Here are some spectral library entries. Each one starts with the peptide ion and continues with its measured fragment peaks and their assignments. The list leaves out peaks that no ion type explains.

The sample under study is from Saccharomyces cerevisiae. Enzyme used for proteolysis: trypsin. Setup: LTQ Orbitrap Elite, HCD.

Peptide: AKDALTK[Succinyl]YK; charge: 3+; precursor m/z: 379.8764
129.103=30%[y1-H2O] 136.076=11%[imm Y] 147.113=28%[y1] 310.177=71%[y2] 320.171=25%[y4(2+)]
330.168=17%[internal TK[Succinyl]] 373.874=97%[p-H2O(3+)] 386.206=56%[b4] 471.294=14%[a5] 499.293=27%[b5]
538.288=78%[y3] 639.334=100%[y4]
Match probability: 99%

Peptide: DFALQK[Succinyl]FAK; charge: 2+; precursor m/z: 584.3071
120.081=13%[imm F] 147.113=9%[y1] 157.135=5%[internal AL-CO] 185.130=3%[internal AL] 191.117=1%[internal FA-CO]
218.150=7%[y2] 219.113=1%[internal FA] 235.108=100%[a2] 263.103=63%[b2] 313.189=1%[internal ALQ]
334.140=48%[b3] 357.176=2%[internal QK[Succinyl]] 361.199=3%[y5(2+)] 365.218=10%[y3] 417.738=6%[y6(2+)]
419.226=1%[a4] 447.223=6%[b4] 453.260=7%[y7(2+)] 526.796=4%[y8(2+)] 575.302=4%[p-H2O(2+)]
593.330=22%[y4] 704.362=11%[y5-NH3] 721.389=46%[y5] 834.473=53%[y6] 905.511=75%[y7]
Match probability: 99%